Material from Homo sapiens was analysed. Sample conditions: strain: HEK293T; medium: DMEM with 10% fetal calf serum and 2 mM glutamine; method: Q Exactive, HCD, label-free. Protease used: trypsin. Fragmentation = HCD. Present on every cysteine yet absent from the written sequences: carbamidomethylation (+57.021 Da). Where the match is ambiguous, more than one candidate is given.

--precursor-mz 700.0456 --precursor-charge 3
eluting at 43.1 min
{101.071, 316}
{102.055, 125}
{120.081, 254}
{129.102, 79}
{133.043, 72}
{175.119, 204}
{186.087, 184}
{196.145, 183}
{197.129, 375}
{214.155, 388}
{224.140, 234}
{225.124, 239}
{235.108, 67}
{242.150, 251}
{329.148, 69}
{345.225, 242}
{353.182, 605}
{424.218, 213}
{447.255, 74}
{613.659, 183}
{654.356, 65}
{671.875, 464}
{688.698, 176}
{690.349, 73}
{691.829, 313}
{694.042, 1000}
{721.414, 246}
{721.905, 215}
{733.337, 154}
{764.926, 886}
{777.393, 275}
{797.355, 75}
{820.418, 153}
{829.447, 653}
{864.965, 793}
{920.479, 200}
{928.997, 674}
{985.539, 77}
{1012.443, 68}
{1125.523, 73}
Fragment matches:
  175.119 y1
  345.225 y3
  671.875 y12^2+
  721.414 y13^2+
  764.926 y14^2+
  829.447 y15^2+
  864.965 y16^2+
  928.997 y17^2+
  985.539 y18^2+
  242.150 b2
  920.479 y17-NH3^2+
  224.140 b2-H2O
  225.124 b2-NH3
  353.182 b3-NH3
  424.218 b4-NH3
  101.071 a1
  214.155 a2
  694.042 precursor-H2O^3+
  329.148 int(QAE)
  102.055 Imm-E
Candidates:
* QLQAESVSEVVVNRVDVAR (0.99)
Modifications: none; Elemental formula: C88H152N28O31; Monoisotopic mass: 2097.1178 Da; Error: -1.4 ppm; Intensity explained: 72%; Bonds covered: 9 of 18